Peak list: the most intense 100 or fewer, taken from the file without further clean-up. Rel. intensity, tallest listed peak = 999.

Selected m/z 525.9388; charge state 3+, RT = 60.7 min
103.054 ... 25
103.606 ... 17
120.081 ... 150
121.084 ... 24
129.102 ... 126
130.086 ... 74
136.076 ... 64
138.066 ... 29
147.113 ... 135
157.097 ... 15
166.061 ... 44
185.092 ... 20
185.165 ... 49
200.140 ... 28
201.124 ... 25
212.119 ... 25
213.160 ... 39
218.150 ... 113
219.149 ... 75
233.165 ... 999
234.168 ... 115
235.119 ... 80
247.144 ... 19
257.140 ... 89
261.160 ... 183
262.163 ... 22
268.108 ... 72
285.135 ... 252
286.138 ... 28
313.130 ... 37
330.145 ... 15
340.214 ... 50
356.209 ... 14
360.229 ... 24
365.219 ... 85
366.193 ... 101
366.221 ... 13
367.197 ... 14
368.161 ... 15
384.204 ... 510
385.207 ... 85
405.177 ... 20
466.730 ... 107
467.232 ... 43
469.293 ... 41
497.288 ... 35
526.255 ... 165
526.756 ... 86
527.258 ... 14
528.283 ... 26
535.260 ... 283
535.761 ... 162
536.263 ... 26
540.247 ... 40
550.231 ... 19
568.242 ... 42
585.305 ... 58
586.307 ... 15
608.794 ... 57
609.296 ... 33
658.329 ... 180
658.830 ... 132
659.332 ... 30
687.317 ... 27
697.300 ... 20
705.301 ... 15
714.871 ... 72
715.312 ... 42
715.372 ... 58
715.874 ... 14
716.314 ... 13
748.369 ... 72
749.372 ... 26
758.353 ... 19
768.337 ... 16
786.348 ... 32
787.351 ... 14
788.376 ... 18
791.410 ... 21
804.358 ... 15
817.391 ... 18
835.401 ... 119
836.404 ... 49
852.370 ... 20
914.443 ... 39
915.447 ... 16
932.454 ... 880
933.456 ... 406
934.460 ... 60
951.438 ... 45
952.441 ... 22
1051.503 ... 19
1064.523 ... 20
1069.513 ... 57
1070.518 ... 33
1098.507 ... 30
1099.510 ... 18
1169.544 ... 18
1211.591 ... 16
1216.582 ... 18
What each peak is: imm F at 120.081; imm F iso1 at 121.084; y1-H2O at 129.102; y1-NH3 at 130.086; imm Y at 136.076; y1 at 147.113; PS-CO internal at 157.097; PS internal at 185.092; IV-CO internal at 185.165; y2-H2O at 200.140; y2-NH3 at 201.124; IV internal at 213.160; y2 at 218.150; VF-CO internal at 219.149; a2 at 233.165; a2 iso1 at 234.168; HP internal at 235.119; VF internal at 247.144; FH-CO internal at 257.140; b2 at 261.160; b2 iso1 at 262.163; FH internal at 285.135; FH internal iso1 at 286.138; b3 at 360.229; y3 at 365.219; y3 iso1 at 366.221; GYF internal at 368.161; VFH internal at 384.204; VFH internal iso1 at 385.207; PSYG internal at 405.177; y8++ at 466.730; y8++ iso1 at 467.232; IVFH internal at 497.288; y4 at 528.283; y9++ at 535.260; y9++ iso1 at 535.761; y9++ iso2 at 536.263; PSYGY internal at 568.242; y5 at 585.305; y5 iso1 at 586.307; y10++ at 608.794; y10++ iso1 at 609.296; y11++ at 658.329; y11++ iso1 at 658.830; y11++ iso2 at 659.332; y12++ at 714.871; PSYGYF internal at 715.312; y12++ iso1 at 715.372; y12++ iso2 at 715.874; PSYGYF internal iso1 at 716.314; y6 at 748.369; y6 iso1 at 749.372; y7-H2O at 817.391; y7 at 835.401; y7 iso1 at 836.404; y8-H2O at 914.443; y8-H2O iso1 at 915.447; y8 at 932.454; y8 iso1 at 933.456; y8 iso2 at 934.460; y9-H2O at 1051.503; y9 at 1069.513; y9 iso1 at 1070.518; b10 at 1211.591; y10 at 1216.582
Interpretation: FIVFHPSYGYFAK
How sure: almost certain, 99%
Other contenders: none
Calculated monoisotopic mass: 1574.7922 Da; Precursor error: +1.5 ppm; Matched intensity: 85%; Bond coverage: 12 of 12; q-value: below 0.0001; Protein match: Manganese/zinc/iron chelate uptake transporter (MZT) family, periplasmic-binding protein (SMUL_0188, A0AA86DYA4); Position in protein: 196-208; Neutral mass: 1574.795 Da; Residues the ladder does not order: none

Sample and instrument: Organisms in this study: Sulfurospirillum multivorans and Sulfurospirillum cavolei NBRC 109482. Experimental condition: material: cells; extract: crude extract, short SDS gel cleanup. Digest: trypsin. Fragmentation: HCD; instrument: Orbitrap Fusion.